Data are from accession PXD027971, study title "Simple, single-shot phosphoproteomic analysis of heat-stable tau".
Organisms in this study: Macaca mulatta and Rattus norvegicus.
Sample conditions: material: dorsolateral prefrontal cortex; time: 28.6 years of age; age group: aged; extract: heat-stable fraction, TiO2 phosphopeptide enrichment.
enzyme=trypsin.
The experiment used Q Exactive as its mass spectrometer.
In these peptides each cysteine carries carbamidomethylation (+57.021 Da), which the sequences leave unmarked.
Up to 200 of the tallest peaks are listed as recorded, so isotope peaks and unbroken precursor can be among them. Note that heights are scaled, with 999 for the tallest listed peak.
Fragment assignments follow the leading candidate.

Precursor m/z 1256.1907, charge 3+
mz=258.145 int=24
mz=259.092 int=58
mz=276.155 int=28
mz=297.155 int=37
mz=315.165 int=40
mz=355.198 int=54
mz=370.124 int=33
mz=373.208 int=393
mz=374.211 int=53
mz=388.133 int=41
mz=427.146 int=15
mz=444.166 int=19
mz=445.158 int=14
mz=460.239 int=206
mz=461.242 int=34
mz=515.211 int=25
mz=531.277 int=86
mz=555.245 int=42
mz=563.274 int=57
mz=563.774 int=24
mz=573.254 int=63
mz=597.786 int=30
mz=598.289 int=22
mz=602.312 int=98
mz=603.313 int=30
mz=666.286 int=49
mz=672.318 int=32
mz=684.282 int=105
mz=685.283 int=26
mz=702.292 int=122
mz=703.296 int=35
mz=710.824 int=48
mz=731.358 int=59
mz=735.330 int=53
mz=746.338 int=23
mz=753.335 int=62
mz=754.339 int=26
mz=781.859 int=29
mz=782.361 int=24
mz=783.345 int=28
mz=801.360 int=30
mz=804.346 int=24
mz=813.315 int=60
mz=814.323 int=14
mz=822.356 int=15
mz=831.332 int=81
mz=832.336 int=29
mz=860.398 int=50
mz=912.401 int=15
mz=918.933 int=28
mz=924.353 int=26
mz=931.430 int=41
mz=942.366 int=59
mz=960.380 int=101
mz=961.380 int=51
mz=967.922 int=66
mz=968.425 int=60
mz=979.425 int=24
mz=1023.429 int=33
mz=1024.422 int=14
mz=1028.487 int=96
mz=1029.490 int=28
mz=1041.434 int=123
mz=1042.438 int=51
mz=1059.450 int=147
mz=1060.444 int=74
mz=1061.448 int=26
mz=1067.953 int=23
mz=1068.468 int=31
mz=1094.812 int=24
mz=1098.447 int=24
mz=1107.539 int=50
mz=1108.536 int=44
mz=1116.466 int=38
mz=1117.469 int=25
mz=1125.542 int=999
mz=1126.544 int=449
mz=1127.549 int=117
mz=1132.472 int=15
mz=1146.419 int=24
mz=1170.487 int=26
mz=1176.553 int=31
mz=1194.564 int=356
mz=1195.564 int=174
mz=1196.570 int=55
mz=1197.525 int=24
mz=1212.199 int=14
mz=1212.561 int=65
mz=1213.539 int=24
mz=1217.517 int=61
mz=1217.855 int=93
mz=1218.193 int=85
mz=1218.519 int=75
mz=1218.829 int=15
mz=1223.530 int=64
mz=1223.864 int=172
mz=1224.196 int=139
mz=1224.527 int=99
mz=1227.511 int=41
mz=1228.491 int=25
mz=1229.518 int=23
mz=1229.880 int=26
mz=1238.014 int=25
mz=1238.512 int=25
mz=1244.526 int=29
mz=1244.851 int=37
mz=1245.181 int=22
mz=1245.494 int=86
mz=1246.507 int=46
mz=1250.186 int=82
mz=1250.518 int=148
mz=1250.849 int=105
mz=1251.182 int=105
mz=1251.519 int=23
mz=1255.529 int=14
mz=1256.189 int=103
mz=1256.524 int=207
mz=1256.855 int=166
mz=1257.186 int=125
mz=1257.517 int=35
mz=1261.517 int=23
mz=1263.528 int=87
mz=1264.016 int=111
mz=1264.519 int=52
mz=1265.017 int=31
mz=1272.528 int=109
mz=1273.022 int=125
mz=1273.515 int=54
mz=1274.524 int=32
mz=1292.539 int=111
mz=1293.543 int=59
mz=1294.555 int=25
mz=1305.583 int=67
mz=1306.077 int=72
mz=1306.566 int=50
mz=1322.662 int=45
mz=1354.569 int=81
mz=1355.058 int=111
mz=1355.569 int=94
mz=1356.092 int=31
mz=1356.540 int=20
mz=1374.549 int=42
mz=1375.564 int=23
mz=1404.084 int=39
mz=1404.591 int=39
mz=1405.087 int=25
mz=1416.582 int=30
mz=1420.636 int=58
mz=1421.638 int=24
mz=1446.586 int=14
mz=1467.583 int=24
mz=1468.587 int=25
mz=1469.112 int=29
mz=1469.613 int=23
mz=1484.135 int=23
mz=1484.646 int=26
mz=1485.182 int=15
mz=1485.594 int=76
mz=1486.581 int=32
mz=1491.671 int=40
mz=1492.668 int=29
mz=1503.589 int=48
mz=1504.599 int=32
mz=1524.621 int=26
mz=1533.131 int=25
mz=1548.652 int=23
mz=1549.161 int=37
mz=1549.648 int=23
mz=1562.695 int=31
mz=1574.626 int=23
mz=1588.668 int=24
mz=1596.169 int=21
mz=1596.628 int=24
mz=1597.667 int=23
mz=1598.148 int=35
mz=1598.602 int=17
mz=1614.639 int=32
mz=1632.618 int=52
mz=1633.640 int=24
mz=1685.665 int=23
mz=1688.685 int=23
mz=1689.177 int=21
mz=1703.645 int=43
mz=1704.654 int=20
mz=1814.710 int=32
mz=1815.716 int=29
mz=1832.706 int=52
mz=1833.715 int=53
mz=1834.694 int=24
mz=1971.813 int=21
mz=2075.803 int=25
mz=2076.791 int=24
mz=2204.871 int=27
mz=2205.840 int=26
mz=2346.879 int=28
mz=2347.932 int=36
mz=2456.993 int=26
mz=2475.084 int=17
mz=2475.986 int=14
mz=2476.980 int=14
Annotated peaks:
y2	276.16
y3	373.21
y4	460.24
y5	531.28
y6	602.31
y7	731.36
y8	860.40
y9	931.43
y10	1028.49
y11	1125.54
y11++	563.27
y12	1292.54
y13	1420.64
y13++	710.82
y14	1491.67
y14++	746.34
y15	1562.70
y15++	781.86
y19++	967.92
y21++	1067.95
y22++	1132.47
y24++	1261.52
y26++	1354.57
y27++	1404.08
y28++	1468.59
y29++	1533.13
y30++	1597.67
b2	259.09
b3	388.13
b4	445.16
b5	573.25
b6	702.29
b7	831.33
b8	960.38
b9	1059.45
b10	1116.47
b11	1245.49
b12	1374.55
b13	1503.59
b14	1632.62
b15	1703.65
b16	1832.71
b19	2075.80
b20	2204.87
b22	2346.88
b23++	1238.01
y2-H2O	258.15
y3-H2O	355.20
y11-H2O	1107.54
y12-H3PO4	1194.56
y12-H3PO4++	597.79
y13-H3PO4	1322.66
y19-H3PO4++	918.93
y20-H2O++	1023.43
y26-H3PO4++	1305.58
y29-H3PO4++	1484.14
y29-NH3++	1524.62
y30-H3PO4++	1548.65
y30-H2O++	1588.67
b3-H2O	370.12
b4-H2O	427.15
b5-H2O	555.25
b6-H2O	684.28
b7-H2O	813.32
b8-H2O	942.37
b9-H2O	1041.43
b10-H2O	1098.45
b11-H2O	1227.51
b11-NH3	1228.49
b12-H2O	1356.54
b13-H2O	1485.59
b14-H2O	1614.64
b15-H2O	1685.67
b16-H2O	1814.71
b23-H2O	2456.99
b24-H3PO4++	1272.53
b29-NH3++	1574.63
b32-H2O++	1688.69
a11	1217.52
prec-H3PO4+++	1223.53
prec-H2O+++	1250.19
prec+++	1256.19
int(EGK-H2O)	297.16
int(EGK)	315.17
y3 M+1	374.21
y4 M+1	461.24
y11++ M+1	563.77
y12-H3PO4++ M+1	598.29
y6 M+1	603.31
b6-H2O M+1	685.28
b6 M+1	703.30
y15++ M+1	782.36
b7-H2O M+1	814.32
b7 M+1	832.34
b8 M+1	961.38
y19++ M+1	968.43
y10 M+1	1029.49
b9-H2O M+1	1042.44
b9 M+1	1060.44
b9 M+2	1061.45
y11-H2O M+1	1108.54
b10 M+1	1117.47
y11 M+1	1126.54
y11 M+2	1127.55
y12-H3PO4 M+1	1195.56
y12-H3PO4 M+2	1196.57
a11 M+1	1218.52
prec-H3PO4+++ M+1	1223.86
prec-H3PO4+++ M+2	1224.20
prec-H3PO4+++ M+3	1224.53
b23++ M+1	1238.51
b11 M+1	1246.51
prec-H2O+++ M+1	1250.52
prec-H2O+++ M+2	1250.85
prec-H2O+++ M+3	1251.18
prec+++ M+1	1256.52
prec+++ M+2	1256.86
prec+++ M+3	1257.19
b24-H3PO4++ M+1	1273.02
b24-H3PO4++ M+2	1273.52
y12 M+1	1293.54
y12 M+2	1294.56
y26-H3PO4++ M+1	1306.08
b12 M+1	1375.56
y27++ M+1	1404.59
y27++ M+2	1405.09
y13 M+1	1421.64
y29-H3PO4++ M+1	1484.65
y14 M+1	1492.67
b13 M+1	1504.60
y30-H3PO4++ M+1	1549.16
b32-H2O++ M+1	1689.18
b15 M+1	1704.65
b16-H2O M+1	1815.72
b16 M+1	1833.72
b19 M+1	2076.79
Ranking:
1. EEEGKEEEVGEEEEAEGGEEAAKS[+79.9663]PPAEEAASPEK 99%
PTMs: phosphorylation on S24
Chemical formula: C150H233N38O73P
Protein's organism: Macaca mulatta
Neutral mass: 3765.550 Da